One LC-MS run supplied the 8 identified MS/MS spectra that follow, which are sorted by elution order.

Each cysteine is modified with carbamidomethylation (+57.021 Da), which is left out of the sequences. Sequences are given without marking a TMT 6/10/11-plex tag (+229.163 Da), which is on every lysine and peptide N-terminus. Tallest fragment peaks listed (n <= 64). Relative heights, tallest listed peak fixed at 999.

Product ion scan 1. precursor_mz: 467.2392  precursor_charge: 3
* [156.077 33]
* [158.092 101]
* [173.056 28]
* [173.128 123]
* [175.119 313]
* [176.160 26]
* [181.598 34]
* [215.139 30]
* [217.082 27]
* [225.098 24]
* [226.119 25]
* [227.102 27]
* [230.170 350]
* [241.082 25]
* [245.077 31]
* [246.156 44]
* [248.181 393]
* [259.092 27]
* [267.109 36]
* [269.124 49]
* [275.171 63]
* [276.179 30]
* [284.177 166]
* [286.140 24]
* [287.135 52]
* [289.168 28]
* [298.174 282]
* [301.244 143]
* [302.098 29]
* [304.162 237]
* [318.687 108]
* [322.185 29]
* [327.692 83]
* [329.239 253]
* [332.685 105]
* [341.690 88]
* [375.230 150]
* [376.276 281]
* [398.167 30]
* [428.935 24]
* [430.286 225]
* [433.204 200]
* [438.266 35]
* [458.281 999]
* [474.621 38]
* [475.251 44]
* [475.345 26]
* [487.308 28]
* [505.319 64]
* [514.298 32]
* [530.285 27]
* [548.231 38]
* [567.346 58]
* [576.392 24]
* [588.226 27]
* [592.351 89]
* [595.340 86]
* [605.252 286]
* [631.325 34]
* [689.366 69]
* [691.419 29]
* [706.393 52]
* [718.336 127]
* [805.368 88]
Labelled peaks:
- y1-NH3, 158.092
- internal GD, 173.056
- y1, 175.119
- internal DE-CO, 217.082
- internal HS, 225.098
- whole tag, 230.170
- internal EE-H2O, 241.082
- internal DE, 245.077
- internal EE, 259.092
- internal EH, 267.109
- internal LGD, 286.140
- y2-NH3, 287.135
- b3-H2O++, 289.168
- b3++, 298.174
- a1, 301.244
- internal GDE, 302.098
- y2, 304.162
- b1, 329.239
- b4-H2O++, 332.685
- b4++, 341.690
- a2, 430.286
- y3, 433.204
- b2, 458.281
- b7-H2O++, 475.251
- y4, 548.231
- a3, 567.346
- y5-NH3, 588.226
- b3, 595.340
- y5, 605.252
- y6, 718.336
- y7, 805.368
Proposed peptide: VEHSLGDEER (confidence 0.99)
Modifications: only the fixed ones
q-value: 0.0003

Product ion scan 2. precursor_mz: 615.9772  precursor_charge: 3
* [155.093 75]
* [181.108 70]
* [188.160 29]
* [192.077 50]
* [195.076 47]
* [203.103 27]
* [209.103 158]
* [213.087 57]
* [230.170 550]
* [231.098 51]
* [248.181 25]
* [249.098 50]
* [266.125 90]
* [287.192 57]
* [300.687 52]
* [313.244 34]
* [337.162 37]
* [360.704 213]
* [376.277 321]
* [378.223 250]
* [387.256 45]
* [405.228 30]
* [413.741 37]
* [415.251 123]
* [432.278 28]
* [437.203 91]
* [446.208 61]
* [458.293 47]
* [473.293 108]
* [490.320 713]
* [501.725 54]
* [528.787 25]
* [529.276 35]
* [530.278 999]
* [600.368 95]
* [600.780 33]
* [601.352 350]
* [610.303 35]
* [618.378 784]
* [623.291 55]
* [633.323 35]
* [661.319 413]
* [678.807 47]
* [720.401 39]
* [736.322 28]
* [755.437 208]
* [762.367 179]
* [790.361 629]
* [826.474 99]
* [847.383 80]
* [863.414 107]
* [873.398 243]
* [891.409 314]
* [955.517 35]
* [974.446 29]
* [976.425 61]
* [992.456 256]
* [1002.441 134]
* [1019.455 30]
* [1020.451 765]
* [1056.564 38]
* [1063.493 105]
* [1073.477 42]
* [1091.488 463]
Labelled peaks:
- internal AH-CO, 181.108
- internal ET-CO, 203.103
- internal AH, 209.103
- internal ET-H2O, 213.087
- whole tag, 230.170
- internal ET, 231.098
- internal HQ, 266.125
- b1, 287.192
- internal AHQ, 337.162
- y1, 376.277
- y4++, 378.223
- a2, 387.256
- y5-NH3++, 405.228
- y5++, 413.741
- b2, 415.251
- y2-NH3, 473.293
- y2, 490.320
- y7++, 528.787
- b3, 530.278
- y3-H2O, 600.368
- y3-NH3, 601.352
- prec-NH3+++, 610.303
- y3, 618.378
- a4, 633.323
- b4, 661.319
- b10++, 678.807
- y4, 755.437
- a5, 762.367
- b5, 790.361
- y5, 826.474
- a6, 863.414
- b6-H2O, 873.398
- b6, 891.409
- y6, 955.517
- a7, 992.456
- b7-H2O, 1002.441
- b7, 1020.451
- y7, 1056.564
- a8, 1063.493
- b8-H2O, 1073.477
- b8, 1091.488
Proposed peptide: GQDMETEAHQNK (confidence 0.99)
Modifications: only the fixed ones
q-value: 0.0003

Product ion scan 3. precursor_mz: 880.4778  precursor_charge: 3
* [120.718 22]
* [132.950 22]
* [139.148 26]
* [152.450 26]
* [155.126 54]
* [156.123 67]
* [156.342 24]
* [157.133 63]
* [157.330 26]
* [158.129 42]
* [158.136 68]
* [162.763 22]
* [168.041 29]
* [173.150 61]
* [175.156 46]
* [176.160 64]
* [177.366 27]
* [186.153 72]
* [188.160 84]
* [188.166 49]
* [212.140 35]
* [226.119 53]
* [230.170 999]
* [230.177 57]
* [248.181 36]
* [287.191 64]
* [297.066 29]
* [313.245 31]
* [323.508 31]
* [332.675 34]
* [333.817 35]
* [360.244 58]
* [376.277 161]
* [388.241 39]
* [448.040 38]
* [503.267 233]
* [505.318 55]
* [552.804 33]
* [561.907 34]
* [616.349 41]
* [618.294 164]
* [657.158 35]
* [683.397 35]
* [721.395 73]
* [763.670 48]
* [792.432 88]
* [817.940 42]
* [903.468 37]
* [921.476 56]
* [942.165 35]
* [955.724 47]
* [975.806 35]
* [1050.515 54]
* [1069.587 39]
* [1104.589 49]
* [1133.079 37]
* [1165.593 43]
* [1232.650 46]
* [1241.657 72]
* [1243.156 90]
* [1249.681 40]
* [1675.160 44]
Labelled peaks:
- whole tag, 230.170
- b1, 287.191
- a2, 360.244
- y1, 376.277
- b2, 388.241
- b3, 503.267
- y2, 505.318
- b6++, 552.804
- y3-H2O, 616.349
- b4, 618.294
- y4, 721.395
- y5, 792.432
- y6-H2O, 903.468
- y6, 921.476
- y7, 1050.515
- b6, 1104.589
- b7, 1232.650
Proposed peptide: GTDDKEQKEEASEEK (confidence 0.99)
Modifications: only the fixed ones
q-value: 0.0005

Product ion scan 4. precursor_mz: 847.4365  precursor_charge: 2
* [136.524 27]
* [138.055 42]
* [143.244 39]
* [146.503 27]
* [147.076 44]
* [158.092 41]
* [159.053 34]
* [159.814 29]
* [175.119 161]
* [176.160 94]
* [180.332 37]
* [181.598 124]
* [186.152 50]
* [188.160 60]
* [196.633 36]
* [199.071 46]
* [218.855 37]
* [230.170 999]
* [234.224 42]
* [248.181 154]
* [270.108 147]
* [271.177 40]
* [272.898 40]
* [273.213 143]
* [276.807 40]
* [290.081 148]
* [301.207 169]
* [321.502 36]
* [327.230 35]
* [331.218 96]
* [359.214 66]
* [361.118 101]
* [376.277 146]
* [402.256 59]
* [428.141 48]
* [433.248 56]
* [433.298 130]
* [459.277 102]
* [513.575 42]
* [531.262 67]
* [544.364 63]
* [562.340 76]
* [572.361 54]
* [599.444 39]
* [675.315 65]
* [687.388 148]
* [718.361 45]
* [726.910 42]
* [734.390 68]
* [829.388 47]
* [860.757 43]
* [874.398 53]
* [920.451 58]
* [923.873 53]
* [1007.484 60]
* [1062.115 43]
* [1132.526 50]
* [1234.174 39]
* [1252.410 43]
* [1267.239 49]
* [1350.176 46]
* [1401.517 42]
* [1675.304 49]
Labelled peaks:
- whole tag, 230.170
- a1, 273.213
- b1, 301.207
- y1, 376.277
- b2, 402.256
- y2, 433.298
- b3, 459.277
- a4, 544.364
- y3, 562.340
- b4, 572.361
- b5, 687.388
- y5, 734.390
- y7, 920.451
- y8, 1007.484
- b10, 1132.526
Proposed peptide: ATGLDSGEGDEGK (confidence 0.99)
Modifications: only the fixed ones
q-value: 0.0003

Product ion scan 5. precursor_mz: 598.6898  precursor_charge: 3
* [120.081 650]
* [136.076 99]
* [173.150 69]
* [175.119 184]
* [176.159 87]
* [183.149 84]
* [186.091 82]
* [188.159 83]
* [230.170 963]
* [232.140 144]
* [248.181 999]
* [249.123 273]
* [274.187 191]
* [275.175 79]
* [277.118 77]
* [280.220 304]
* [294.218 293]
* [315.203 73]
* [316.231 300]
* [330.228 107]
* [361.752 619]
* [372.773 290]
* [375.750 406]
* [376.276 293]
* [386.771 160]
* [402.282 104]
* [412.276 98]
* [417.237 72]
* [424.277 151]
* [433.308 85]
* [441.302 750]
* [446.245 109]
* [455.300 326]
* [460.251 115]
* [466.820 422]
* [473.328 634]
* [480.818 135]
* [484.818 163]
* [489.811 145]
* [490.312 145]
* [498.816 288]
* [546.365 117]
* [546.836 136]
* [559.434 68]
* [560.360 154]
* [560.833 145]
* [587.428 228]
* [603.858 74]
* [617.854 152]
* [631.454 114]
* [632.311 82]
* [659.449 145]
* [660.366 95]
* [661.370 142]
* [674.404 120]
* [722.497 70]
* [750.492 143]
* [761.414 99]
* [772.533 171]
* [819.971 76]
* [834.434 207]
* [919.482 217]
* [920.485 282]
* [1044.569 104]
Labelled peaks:
- Y immonium, 136.076
- whole tag, 230.170
- b1++, 294.218
- b2++, 375.750
- y1, 376.276
- b3++, 424.277
- y2, 473.328
- b4++, 480.818
- a1, 559.434
- y3, 560.360
- b5++, 560.833
- b1, 587.428
- b6++, 617.854
- b7++, 661.370
- y4, 674.404
- a2, 722.497
- b2, 750.492
- y5, 834.434
- y7, 1044.569
Proposed peptide: KYPICNSPK (confidence 0.99)
Modifications: only the fixed ones
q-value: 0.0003

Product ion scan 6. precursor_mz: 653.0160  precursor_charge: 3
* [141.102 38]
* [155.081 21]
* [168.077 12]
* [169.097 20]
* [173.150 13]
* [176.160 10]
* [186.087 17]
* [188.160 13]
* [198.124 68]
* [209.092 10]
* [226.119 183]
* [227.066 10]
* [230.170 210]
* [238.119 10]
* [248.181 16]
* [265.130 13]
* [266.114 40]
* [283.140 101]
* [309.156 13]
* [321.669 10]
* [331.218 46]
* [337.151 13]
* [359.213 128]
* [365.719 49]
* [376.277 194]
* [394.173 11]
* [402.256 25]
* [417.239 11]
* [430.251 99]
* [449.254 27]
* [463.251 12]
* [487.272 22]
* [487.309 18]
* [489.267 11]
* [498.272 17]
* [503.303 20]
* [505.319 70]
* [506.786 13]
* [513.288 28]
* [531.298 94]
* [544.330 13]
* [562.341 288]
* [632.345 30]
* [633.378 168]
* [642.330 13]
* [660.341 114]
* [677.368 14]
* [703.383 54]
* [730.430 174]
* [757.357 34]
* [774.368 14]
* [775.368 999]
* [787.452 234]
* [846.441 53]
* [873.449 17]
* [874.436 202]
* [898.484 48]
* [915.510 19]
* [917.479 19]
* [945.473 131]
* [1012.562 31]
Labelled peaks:
- internal AP-CO, 141.102
- internal GP, 155.081
- internal AP, 169.097
- internal QG, 186.087
- internal PQ-CO, 198.124
- internal PQ, 226.119
- whole tag, 230.170
- internal PQG, 283.140
- a1, 331.218
- b1, 359.213
- y5++, 365.719
- y1, 376.277
- a2, 402.256
- b2, 430.251
- y7-H2O++, 449.254
- y2-H2O, 487.309
- y8-NH3++, 498.272
- a3, 503.303
- y2, 505.319
- y8++, 506.786
- b3-H2O, 513.288
- b3, 531.298
- y3-H2O, 544.330
- y3, 562.341
- a4, 632.345
- y4, 633.378
- b4-H2O, 642.330
- b4, 660.341
- y5, 730.430
- b5-H2O, 757.357
- b5, 775.368
- y6, 787.452
- a6, 846.441
- b6, 874.436
- y7-NH3, 898.484
- y7, 915.510
- a7, 917.479
- b7, 945.473
- y8, 1012.562
Proposed peptide: EATEDVAPQGPAGEK (confidence 0.99)
Modifications: only the fixed ones
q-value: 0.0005

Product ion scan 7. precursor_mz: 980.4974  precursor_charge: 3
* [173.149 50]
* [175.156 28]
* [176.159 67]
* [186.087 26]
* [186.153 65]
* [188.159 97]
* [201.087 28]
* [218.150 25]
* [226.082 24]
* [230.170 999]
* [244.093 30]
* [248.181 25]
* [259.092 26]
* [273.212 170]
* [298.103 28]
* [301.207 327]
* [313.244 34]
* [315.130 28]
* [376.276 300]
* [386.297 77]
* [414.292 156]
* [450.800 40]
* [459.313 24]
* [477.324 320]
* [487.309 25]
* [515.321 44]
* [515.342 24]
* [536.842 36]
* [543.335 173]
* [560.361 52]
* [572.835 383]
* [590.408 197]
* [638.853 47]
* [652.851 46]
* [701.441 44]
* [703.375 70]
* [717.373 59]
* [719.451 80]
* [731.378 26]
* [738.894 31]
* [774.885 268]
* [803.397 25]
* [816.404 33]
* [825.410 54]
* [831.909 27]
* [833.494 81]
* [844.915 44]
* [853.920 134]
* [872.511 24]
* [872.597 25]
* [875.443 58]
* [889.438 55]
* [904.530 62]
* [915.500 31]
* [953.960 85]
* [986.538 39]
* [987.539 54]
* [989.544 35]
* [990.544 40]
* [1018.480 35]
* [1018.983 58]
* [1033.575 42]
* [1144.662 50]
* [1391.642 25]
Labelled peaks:
- internal AN, 186.087
- internal AE, 201.087
- internal NE-H2O, 226.082
- whole tag, 230.170
- internal NE, 244.093
- internal EE, 259.092
- a1, 273.212
- b1, 301.207
- internal EAN, 315.130
- y1, 376.276
- a2, 386.297
- b2, 414.292
- b4++, 450.800
- y2-H2O, 459.313
- y2, 477.324
- internal EK, 487.309
- b5++, 515.321
- a3, 515.342
- b3, 543.335
- b6++, 572.835
- y3, 590.408
- b7++, 652.851
- y4-H2O, 701.441
- b8++, 717.373
- y4, 719.451
- internal EKED, 731.378
- b9++, 774.885
- b10-H2O++, 816.404
- b10++, 825.410
- y5, 833.494
- b11-H2O++, 844.915
- b11++, 853.920
- b12++, 889.438
- y6, 904.530
- b13++, 953.960
- b14++, 1018.480
- b14++ M+1, 1018.983
- y7, 1033.575
- b6, 1144.662
Proposed peptide: AIEKEDCEDTGAEEANELTK (confidence 0.99)
Modifications: only the fixed ones
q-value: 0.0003

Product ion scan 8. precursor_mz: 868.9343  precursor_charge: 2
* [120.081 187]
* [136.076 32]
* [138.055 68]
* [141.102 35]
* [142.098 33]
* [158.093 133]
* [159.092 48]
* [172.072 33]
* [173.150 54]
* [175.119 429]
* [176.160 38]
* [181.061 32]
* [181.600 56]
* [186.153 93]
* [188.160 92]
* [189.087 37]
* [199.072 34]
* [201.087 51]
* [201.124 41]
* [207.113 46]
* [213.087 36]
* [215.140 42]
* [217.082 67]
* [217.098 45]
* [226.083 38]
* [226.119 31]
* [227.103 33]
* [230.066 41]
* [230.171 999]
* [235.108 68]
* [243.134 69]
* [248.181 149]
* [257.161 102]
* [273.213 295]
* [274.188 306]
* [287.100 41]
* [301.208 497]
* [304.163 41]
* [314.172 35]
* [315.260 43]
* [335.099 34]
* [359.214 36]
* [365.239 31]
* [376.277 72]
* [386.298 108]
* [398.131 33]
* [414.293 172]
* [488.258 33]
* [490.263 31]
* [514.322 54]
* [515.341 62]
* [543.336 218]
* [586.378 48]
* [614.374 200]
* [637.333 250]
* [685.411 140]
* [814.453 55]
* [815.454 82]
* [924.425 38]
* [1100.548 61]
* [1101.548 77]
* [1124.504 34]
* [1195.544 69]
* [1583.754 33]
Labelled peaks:
- F immonium, 120.081
- y1-NH3, 158.093
- internal NG, 172.072
- y1, 175.119
- internal SE-CO, 189.087
- internal SE-H2O, 199.072
- internal EA, 201.087
- internal FS-CO, 207.113
- internal IE-CO, 215.140
- internal SE, 217.082
- internal FS-H2O, 217.098
- whole tag, 230.171
- internal FS, 235.108
- internal IE, 243.134
- y2-NH3, 257.161
- a1, 273.213
- y2, 274.188
- internal NGD, 287.100
- b1, 301.208
- internal IEA, 314.172
- a2, 386.298
- b2, 414.293
- y4, 490.263
- a3, 515.341
- b3, 543.336
- a4, 586.378
- b4, 614.374
- y5, 637.333
- b5, 685.411
- b6, 814.453
- b9, 1100.548
- b9 M+1, 1101.548
Proposed peptide: AIEAAENGDFSEVR (confidence 0.99)
Modifications: only the fixed ones
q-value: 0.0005

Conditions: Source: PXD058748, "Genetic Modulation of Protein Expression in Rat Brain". organism=Rattus norvegicus. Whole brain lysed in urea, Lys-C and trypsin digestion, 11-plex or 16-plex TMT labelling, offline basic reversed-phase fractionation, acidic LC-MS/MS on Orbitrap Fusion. Experimental condition: material: whole brain. Proteins were digested with trypsin. The instrument was Orbitrap Fusion, and the fragmentation method was HCD.